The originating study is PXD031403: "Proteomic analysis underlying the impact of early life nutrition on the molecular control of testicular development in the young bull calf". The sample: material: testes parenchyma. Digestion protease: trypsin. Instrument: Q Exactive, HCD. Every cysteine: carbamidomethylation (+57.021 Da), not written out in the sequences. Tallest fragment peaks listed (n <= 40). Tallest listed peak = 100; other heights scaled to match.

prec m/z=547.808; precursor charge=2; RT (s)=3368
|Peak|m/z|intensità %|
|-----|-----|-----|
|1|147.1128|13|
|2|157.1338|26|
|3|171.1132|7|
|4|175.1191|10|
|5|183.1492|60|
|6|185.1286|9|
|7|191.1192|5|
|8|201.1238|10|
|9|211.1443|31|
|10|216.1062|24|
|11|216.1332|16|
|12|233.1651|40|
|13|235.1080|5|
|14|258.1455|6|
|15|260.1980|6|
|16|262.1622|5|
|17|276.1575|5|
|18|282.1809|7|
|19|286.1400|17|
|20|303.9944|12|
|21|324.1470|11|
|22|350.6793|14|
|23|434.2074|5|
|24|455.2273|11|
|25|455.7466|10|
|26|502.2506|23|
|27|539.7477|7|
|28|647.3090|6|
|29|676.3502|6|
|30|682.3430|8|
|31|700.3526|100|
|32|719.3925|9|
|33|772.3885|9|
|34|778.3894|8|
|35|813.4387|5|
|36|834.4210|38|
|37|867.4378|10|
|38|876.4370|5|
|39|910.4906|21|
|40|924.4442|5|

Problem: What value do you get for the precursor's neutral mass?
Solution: 1093.601 Da, i.e. (m/z − 1.00728) × 2.

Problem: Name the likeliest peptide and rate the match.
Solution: ALPLPTPEEK
P(correct): 99%
Alternative assignments: -

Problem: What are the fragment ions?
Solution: 147.1128 y1 | 157.1338 a2 | 185.1286 b2 | 258.1455 y2-H2O | 276.1575 y2 | 282.1809 b3 | 350.6793 y6²⁺ | 455.7466 y8²⁺ | 502.2506 y4 | 682.3430 y6-H2O | 700.3526 y6 | 813.4387 y7 | 910.4906 y8

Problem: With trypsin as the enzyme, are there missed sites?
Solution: No missed cleavages.

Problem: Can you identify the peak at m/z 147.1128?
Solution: Identity of m/z 147.1128: y1 - the last residue (K), charge 1+.